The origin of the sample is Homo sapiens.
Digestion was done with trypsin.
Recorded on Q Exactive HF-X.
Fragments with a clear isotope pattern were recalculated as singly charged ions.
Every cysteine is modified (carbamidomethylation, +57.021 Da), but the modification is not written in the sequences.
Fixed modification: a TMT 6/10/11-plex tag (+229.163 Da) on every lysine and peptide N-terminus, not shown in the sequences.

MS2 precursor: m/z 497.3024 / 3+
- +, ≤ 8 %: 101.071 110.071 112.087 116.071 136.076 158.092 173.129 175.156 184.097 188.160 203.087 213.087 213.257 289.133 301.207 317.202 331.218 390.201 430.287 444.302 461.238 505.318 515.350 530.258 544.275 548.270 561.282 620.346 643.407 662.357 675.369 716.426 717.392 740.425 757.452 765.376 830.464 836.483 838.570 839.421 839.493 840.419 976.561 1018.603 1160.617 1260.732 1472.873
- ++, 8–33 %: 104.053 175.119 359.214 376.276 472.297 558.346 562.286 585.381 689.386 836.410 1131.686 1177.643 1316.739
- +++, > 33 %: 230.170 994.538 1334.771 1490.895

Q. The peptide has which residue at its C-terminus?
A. The residue is arginine (R).

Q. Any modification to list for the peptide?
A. No, none.

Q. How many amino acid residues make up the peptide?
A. 8 residues long.

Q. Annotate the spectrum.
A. 175.12 y1 +R, 1018.60 y6, 1131.69 y7 +L, 359.21 b1 +E, 472.30 b2 +L, 585.38 b3 +L, 716.43 b4 +M, 830.46 b5 +N, 158.09 y1-NH3, 515.35 y2-NH3, 643.41 y3-NH3, 757.45 y4-NH3, 331.22 a1, 444.30 a2, 101.07 Imm-Q, 104.05 Imm-M, 112.09 Imm-R-NH3, 230.17 whole tag

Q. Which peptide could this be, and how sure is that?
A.
- ELLMNQKR, 99%

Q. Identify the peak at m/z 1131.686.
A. m/z 1131.686 corresponds to y7, i.e. the last 7 residues (LLMNQKR), charge 1+.